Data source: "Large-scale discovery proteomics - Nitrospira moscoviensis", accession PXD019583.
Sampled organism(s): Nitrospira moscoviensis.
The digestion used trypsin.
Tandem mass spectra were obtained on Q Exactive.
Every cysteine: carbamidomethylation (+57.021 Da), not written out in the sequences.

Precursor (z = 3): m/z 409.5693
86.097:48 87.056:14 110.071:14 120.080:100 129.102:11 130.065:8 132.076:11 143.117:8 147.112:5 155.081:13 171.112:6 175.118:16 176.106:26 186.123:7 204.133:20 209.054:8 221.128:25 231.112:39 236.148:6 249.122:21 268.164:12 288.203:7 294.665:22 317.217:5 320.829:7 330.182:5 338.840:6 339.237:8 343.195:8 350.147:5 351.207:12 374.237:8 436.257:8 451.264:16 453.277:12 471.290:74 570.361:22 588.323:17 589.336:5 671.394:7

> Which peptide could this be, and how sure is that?
NQLGLLHYLR - confident

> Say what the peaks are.
immonium L/I 86.097, a1 87.056, immonium H 110.071, y1 175.118, y2 288.203, y4^2 294.665, y5^2 351.207, y7^2 436.257, y3 451.264, y4 588.323

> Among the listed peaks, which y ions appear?
y1, y2, y3, y4, y5 and y7.

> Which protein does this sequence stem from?
Putative Helicase (NITMOv2_3343, A0A0K2GFK9), residues 879 to 888.

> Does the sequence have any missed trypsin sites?
It has none.